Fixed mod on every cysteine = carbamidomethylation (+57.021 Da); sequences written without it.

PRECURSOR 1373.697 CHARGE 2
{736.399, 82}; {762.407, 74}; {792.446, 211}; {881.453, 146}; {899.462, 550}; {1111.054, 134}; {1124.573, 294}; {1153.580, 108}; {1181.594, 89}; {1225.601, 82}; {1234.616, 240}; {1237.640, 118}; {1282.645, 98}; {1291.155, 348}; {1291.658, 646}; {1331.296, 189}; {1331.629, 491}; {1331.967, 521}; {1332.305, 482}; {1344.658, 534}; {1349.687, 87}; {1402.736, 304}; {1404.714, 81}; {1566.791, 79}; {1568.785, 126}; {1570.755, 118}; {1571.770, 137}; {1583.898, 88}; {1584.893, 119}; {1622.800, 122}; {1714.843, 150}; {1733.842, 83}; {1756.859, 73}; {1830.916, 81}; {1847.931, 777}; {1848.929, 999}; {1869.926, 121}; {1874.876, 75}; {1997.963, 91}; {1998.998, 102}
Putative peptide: HKLDELYPQGYPESVIQHLGYLF (99%)
PTMs: none; Chemical formula: C130H188N30O36; From protein: Mesothelin (MSLN, Q13421); Protein positions: 354-376; Protein's organism: Homo sapiens; Residues the ladder does not order: H1-L6, P8-Q9, P12-E13, S14-V15, Q17-Y21
Labelled peaks: b6 736.399, b7-H2O 881.453, b7 899.462, b9 1124.573, b10 1181.594, b21-H2O 2+ 1225.601, b21 2+ 1234.616, b22-NH3 2+ 1282.645, b22 2+ 1291.155, b22 2+ 13C 1291.658, b11 1344.658, y12 1402.736, b13 1570.755, b13 13C 1571.770, y15-NH3 1733.842, b15 1756.859, y16-NH3 1830.916, y16 1847.931, y16 13C 1848.929, b16 1869.926

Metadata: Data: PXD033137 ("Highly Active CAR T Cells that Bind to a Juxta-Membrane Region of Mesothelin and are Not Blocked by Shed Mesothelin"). Sample: Homo sapiens. The study maps the protease cleavage sites that release shed mesothelin (MSLN) from cells, to support an antibody and CAR T cells that bind the juxta-membrane region. Shed MSLN was immunoaffinity-purified from patient ascites, fractionated and trypsin-digested to identify its C-terminal ends by LC-MS. Sample conditions: extract: anti-MSLN affinity-purified shed MSLN, trypsin digest; fraction: fraction 5. Enzyme: trypsin. The spectra were recorded on Orbitrap Fusion.